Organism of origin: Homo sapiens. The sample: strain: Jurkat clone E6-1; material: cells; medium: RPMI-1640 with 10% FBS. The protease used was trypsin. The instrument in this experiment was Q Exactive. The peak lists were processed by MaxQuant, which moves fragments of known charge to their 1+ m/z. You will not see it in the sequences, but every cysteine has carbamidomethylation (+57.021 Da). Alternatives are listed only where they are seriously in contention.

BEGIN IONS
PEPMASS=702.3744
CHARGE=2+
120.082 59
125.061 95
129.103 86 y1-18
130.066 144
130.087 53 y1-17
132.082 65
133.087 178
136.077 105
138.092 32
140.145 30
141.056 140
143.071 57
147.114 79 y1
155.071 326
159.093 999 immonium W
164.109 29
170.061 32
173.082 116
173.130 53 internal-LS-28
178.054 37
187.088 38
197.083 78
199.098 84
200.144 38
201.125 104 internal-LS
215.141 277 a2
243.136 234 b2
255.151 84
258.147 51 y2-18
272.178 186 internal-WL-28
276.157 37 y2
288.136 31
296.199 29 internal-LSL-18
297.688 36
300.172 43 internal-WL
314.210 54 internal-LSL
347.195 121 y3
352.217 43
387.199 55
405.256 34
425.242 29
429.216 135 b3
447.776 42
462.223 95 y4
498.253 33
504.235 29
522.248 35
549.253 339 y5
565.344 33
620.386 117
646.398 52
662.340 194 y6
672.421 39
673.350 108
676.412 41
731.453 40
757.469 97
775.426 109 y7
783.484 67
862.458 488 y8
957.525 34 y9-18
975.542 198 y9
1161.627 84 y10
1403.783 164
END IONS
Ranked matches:
- LEWLSLLSDAEK, probability 0.99
Mods: none; Elemental formula: C64H102N14O21; Precursor error: -0.1 ppm; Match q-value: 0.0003; Protein: Extended synaptotagmin-1 (ESYT1, Q9BSJ8); Taxon: Homo sapiens; Precursor neutral mass: 1402.734 Da